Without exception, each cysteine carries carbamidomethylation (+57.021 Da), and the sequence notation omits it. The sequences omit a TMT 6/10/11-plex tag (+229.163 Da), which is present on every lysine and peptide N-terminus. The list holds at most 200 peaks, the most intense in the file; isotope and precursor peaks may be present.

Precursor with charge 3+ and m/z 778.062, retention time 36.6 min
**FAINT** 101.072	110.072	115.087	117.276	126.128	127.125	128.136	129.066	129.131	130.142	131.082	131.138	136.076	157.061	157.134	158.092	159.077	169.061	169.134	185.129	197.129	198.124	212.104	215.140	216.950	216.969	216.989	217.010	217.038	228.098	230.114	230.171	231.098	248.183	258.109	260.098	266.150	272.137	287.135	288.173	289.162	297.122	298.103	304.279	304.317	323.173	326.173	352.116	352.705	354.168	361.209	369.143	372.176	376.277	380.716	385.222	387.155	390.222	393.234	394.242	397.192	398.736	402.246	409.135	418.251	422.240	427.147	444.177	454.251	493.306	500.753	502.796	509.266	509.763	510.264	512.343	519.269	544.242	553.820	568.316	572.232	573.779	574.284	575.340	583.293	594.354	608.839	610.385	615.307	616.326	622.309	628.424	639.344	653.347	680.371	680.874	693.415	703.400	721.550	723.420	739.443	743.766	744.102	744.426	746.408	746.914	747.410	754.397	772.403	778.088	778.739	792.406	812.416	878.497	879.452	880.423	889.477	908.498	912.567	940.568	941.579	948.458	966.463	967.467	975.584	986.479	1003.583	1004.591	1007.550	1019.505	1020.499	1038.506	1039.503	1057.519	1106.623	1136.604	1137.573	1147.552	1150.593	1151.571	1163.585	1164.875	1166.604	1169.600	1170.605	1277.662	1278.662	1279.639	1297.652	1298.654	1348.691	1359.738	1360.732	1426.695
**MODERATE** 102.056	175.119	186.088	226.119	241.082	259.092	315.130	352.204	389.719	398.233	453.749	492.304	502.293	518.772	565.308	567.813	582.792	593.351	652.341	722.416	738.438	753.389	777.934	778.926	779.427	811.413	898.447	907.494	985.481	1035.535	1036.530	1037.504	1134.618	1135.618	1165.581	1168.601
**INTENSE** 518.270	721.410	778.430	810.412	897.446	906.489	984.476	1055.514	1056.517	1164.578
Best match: YVTQGQEEIASSGTSYLNR
Estimated confidence: very strong, 99%
Formula: C97[13C]4H159N26[15N]O36
Intensity explained: 59%
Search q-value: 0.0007
Protein's organism: Rattus norvegicus
Precursor neutral mass: 2331.164 Da
Cleavage: one end was not made by the enzyme
Identified fragments:
- 101.072: imm(Q)
- 102.056: imm(E)
- 126.128: reporter ion
- 127.125: reporter ion
- 128.136: reporter ion
- 129.131: reporter ion
- 130.142: reporter ion
- 131.082: int(AS-CO)
- 131.138: reporter ion
- 136.076: imm(Y)
- 157.134: int(IA-CO)
- 158.092: y1-NH3
- 159.077: int(AS)
- 175.119: y1
- 185.129: int(IA)
- 186.088: int(QG)
- 212.104: int(TQ-H2O)
- 230.114: int(TQ)
- 230.171: intact tag
- 231.098: int(EE-CO)
- 241.082: int(EE-H2O)
- 258.109: int(QE)
- 259.092: int(EE)
- 260.098: int(EE) isotope
- 272.137: y2-NH3
- 287.135: int(TQG)
- 289.162: y2
- 297.122: int(GQE-H2O)
- 315.130: int(GQE)
- 354.168: int(EEI-H2O)
- 369.143: int(QEE-H2O)
- 372.176: int(EEI)
- 385.222: y3-NH3
- 387.155: int(QEE)
- 393.234: b1
- 397.192: y7-NH3 2+
- 402.246: y3
- 444.177: int(GQEE)
- 492.304: b2
- 493.306: b2 isotope
- 565.308: y4
- 575.340: b3-H2O
- 593.351: b3
- 594.354: b3 isotope
- 652.341: y5
- 653.347: y5 isotope
- 693.415: a4
- 703.400: b4-H2O
- 721.410: b4
- 722.416: b4 isotope
- 723.420: b4 2nd isotope
- 753.389: y6
- 754.397: y6 isotope
- 792.406: y7-H2O
- 810.412: y7
- 811.413: y7 isotope
- 812.416: y7 2nd isotope
- 878.497: a6
- 880.423: y8-NH3
- 897.446: y8
- 898.447: y8 isotope
- 906.489: b6
- 907.494: b6 isotope
- 908.498: b6 2nd isotope
- 966.463: y9-H2O
- 967.467: y9-H2O isotope
- 984.476: y9
- 985.481: y9 isotope
- 986.479: y9 2nd isotope
- 1035.535: b7
- 1036.530: b7 isotope
- 1037.504: y10-H2O
- 1038.506: y10-H2O isotope
- 1039.503: y10-H2O 2nd isotope
- 1055.514: y10
- 1056.517: y10 isotope
- 1057.519: y10 2nd isotope
- 1147.552: b8-NH3
- 1150.593: y11-H2O
- 1151.571: y11-NH3
- 1164.578: b8
- 1165.581: b8 isotope
- 1168.601: y11
- 1169.600: y11 isotope
- 1170.605: y11 2nd isotope
- 1277.662: b9
- 1278.662: b9 isotope
- 1279.639: y12-H2O
- 1297.652: y12
- 1298.654: y12 isotope
- 1348.691: b10
- 1426.695: y13

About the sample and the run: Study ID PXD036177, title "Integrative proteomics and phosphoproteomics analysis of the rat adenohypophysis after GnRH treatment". Organism: Rattus norvegicus. The proteins were cleaved with trypsin. Which instrument and fragmentation? Q Exactive HF and HCD.